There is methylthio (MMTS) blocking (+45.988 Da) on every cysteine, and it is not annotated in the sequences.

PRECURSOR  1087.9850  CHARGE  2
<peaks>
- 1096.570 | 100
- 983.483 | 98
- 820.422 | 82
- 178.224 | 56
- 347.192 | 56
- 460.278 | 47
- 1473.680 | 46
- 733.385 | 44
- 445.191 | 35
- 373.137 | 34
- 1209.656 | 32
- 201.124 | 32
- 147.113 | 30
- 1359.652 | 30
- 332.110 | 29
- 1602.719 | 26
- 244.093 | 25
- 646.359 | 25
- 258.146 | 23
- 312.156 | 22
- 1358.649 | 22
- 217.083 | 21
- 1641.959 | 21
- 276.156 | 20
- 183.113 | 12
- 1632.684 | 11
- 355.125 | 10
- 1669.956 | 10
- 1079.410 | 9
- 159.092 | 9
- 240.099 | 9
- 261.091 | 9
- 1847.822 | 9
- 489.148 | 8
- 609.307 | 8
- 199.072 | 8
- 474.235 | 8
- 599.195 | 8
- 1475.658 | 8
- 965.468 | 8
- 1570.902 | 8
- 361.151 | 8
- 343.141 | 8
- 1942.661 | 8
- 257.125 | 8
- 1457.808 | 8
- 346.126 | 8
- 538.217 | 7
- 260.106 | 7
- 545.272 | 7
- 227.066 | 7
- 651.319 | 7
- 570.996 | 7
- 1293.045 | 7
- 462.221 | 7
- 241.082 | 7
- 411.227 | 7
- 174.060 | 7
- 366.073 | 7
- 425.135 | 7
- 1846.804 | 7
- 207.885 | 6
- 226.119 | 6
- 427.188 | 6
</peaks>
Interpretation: LSEDQEDCILYSSWLAEK
Estimated confidence: 0.99
Formula: C94H143N21O34S2
Precursor error: +0.3 ppm
Backbone bonds with an ion: 15 of 17
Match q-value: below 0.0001
Protein's organism: Mus musculus
Precursor neutral mass: 2173.955 Da
Ions assigned:
<peaks>
- 1096.570 | 100 y9
- 983.483 | 98 y8
- 820.422 | 82 y7
- 178.224 | 56 ?
- 347.192 | 56 y3
- 460.278 | 47 y4
- 1473.680 | 46 y12
- 733.385 | 44 y6
- 445.191 | 35 b4
- 373.137 | 34 internal EDQ
- 1209.656 | 32 y10
- 201.124 | 32 b2
- 147.113 | 30 y1
- 1359.652 | 30 y11 isotope
- 332.110 | 29 internal SED
- 1602.719 | 26 y13
- 244.093 | 25 internal DQ
- 646.359 | 25 y5
- 258.146 | 23 y2-H2O
- 312.156 | 22 b3-H2O
- 1358.649 | 22 y11
- 217.083 | 21 internal SE
- 1641.959 | 21 ?
- 276.156 | 20 y2
- 183.113 | 12 b2-H2O
- 1632.684 | 11 ?
- 355.125 | 10 internal EDQ-H2O
- 1669.956 | 10 ?
- 1079.410 | 9 b9
- 159.092 | 9 imm W
- 240.099 | 9 ?
- 261.091 | 9 ?
- 1847.822 | 9 ?
- 489.148 | 8 ?
- 609.307 | 8 ?
- 199.072 | 8 internal SE-H2O
- 474.235 | 8 internal SSWL
- 599.195 | 8 ?
- 1475.658 | 8 ?
- 965.468 | 8 y8-H2O
- 1570.902 | 8 ?
- 361.151 | 8 internal SSW
- 343.141 | 8 internal SSW-H2O
- 1942.661 | 8 ?
- 257.125 | 8 ?
- 1457.808 | 8 ?
- 346.126 | 8 ?
- 538.217 | 7 ?
- 260.106 | 7 ?
- 545.272 | 7 ?
- 227.066 | 7 ?
- 651.319 | 7 ?
- 570.996 | 7 ?
- 1293.045 | 7 ?
- 462.221 | 7 ?
- 241.082 | 7 ?
- 411.227 | 7 ?
- 174.060 | 7 ?
- 366.073 | 7 ?
- 425.135 | 7 ?
- 1846.804 | 7 ?
- 207.885 | 6 ?
- 226.119 | 6 ?
- 427.188 | 6 b4-H2O
</peaks>

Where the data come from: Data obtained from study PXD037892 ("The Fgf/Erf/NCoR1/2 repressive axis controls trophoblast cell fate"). Sample organism: Mus musculus. Sample conditions: strain: TSGFP trophoblast stem cell line; material: trophoblast stem cells; genotype: Tbl1x-3xFlag overexpression; treatment: PD0325901; dose: 3 µM; extract: anti-FLAG co-immunoprecipitation of nuclear extract, on-bead digest; method: Orbitrap Fusion Lumos. Protein cleavage by trypsin. How were the ions fragmented? By HCD.